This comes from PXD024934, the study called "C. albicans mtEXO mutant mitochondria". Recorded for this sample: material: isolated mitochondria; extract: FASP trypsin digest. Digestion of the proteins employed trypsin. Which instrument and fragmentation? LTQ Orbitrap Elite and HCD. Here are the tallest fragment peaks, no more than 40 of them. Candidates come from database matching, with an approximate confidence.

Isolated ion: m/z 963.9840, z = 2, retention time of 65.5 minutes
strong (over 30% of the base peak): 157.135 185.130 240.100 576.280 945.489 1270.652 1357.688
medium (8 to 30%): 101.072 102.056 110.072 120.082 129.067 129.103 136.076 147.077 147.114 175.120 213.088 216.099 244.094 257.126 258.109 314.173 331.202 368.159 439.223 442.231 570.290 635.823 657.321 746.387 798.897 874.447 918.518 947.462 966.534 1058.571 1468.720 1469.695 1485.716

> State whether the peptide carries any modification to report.
No, none.

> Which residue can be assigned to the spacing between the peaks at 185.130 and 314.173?
The residue matching the gap of 129.043 is glutamate (E), residue mass 129.043.

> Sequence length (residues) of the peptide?
17 residues long.

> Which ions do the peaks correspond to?
101.072 (imm. Q), 102.056 (imm. E), 110.072 (imm. H), 129.103 (y1-H2O+), 136.076 (imm. Y), 147.114 (y1+), 157.135 (a2+), 185.130 (b2+), 213.088 (PD internal), 216.099 (QS internal), 240.100 (EQ-H2O internal), 257.126 (QQ internal), 258.109 (EQ internal), 314.173 (b3+), 439.223 (y3+), 442.231 (b4+), 570.290 (b5+), 576.280 (y4+), 635.823 (y11++), 657.321 (b6+), 746.387 (y6+), 798.897 (y14-NH3++), 874.447 (y7+), 945.489 (y8+), 1058.571 (y9+), 1270.652 (y11+), 1357.688 (y12+), 1468.720 (y13-NH3+)

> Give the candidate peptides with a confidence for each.
1. AIEQQSPDIAQGLHYEK: very strong, 99%

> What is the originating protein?
S-adenosylmethionine synthase (SAM2, A0A1D8PF68), residues 99 to 115.

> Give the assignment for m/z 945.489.
The signal at m/z 945.489 corresponds to y8+, namely the last 8 residues (AQGLHYEK), charge 1+.

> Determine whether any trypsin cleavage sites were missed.
None.